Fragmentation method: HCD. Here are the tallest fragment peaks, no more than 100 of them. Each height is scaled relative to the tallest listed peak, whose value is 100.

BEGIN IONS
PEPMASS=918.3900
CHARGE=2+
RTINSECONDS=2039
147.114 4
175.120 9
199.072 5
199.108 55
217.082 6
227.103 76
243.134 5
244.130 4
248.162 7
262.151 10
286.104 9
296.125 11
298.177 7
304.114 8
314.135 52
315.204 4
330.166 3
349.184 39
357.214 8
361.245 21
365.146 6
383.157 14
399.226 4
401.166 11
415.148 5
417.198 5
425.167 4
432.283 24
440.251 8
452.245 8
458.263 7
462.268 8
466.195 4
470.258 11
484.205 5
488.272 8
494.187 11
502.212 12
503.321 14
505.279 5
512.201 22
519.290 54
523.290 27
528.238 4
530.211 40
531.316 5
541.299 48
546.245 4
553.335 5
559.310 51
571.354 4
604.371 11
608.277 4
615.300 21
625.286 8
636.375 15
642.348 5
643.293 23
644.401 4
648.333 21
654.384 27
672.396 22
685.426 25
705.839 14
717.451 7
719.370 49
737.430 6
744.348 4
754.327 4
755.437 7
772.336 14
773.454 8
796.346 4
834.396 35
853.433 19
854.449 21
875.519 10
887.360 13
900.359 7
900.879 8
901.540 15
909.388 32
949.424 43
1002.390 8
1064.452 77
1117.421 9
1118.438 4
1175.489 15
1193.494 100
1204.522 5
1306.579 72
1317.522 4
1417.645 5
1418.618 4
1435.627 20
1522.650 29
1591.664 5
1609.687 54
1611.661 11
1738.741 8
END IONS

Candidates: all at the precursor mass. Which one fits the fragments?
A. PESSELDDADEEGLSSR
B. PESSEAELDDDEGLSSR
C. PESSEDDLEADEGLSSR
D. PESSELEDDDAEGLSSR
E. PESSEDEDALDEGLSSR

Pick D, PESSELEDDDAEGLSSR.

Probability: 0.99
Peak assignments: y1 at 175.120, y2 at 262.151, y3 at 349.184, y4 at 462.268, y5 at 519.290, y6 at 648.333, y7 at 719.370, y8 at 834.396, y9 at 949.424, y10 at 1064.452, y11 at 1193.494, y12 at 1306.579, y13 at 1435.627, y14 at 1522.650, y15 at 1609.687, y16 at 1738.741, b2 at 227.103, b3 at 314.135, b4 at 401.166, b5 at 530.211, b6 at 643.293, b7 at 772.336, b8 at 887.360, b9 at 1002.390, b10 at 1117.421, y11-H2O at 1175.489, y15-H2O at 1591.664, y15-H2O++ at 796.346, b3-H2O at 296.125, b4-H2O at 383.157, b5-H2O at 512.201, b6-H2O at 625.286, b7-H2O at 754.327, a2 at 199.108, a5 at 502.212, a6 at 615.300, parent-H2O++ at 909.388, int(ES-H2O) at 199.072, int(ES) at 217.082, int(EL) at 243.134, int(ESS-H2O) at 286.104, int(ESS) at 304.114, int(SEL) at 330.166, int(SSEL) at 417.198